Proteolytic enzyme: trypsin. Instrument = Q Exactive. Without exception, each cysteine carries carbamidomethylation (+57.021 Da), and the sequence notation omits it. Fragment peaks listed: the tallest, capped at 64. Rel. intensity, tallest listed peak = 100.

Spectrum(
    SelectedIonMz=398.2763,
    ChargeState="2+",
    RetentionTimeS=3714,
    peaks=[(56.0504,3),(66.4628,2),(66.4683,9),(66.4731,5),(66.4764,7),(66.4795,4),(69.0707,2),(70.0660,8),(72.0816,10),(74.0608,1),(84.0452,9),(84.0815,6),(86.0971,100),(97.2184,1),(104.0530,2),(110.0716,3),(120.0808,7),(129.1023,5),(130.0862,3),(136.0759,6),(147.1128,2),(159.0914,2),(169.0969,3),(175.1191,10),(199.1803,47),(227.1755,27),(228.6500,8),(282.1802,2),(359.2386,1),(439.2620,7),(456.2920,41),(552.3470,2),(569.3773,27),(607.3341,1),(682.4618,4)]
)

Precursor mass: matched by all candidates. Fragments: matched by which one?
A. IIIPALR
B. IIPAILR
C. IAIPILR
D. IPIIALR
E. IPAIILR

Answer: A
The counts of b and y ions that match are 7 for A, 4 for B, 2 for C, 3 for D and 3 for E.

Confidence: fairly confident, 90%
Alternatives: LLLPALR (doubtful, 10%)
Interpreted peaks (best match): y1 at 175.1191, y3 at 359.2386, y4 at 456.2920, y4^2+ at 228.6500, y5 at 569.3773, y6 at 682.4618, b2 at 227.1755, y4-NH3 at 439.2620, y5-NH3 at 552.3470, a2 at 199.1803, internal PA at 169.0969, internal IPA at 282.1802, immonium P at 70.0660, immonium L/I at 86.0971